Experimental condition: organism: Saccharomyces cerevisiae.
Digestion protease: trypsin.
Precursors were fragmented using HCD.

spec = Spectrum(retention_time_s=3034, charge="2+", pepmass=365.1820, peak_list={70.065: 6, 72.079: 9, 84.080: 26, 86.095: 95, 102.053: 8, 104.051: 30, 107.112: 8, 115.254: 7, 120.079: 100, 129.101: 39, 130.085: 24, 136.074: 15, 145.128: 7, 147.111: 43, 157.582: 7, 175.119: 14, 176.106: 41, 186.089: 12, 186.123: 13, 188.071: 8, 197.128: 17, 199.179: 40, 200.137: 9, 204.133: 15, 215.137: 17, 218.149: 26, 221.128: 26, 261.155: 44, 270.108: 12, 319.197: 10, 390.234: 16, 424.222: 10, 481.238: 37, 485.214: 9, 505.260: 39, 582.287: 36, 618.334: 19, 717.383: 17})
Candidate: FTGYGGK (firm, 99%)
PTMs: none
Formula: C34H48N8O10
Monoisotopic mass: 728.3493 Da
Error: +0.1 ppm
Backbone bonds with an ion: 6 of 6
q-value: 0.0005
Neutral mass: 728.349 Da
Order not fixed by the main ion series: none
Assigned peaks:
mz,ion
120.079,imm(F)
261.155,y3
147.111,y1
129.101,y1-18
481.238,y5
582.287,y6
221.128,a2
84.080,imm(K-17)
130.085,y1-17
204.133,y2
136.074,imm(Y)
186.123,y2-18
424.222,y4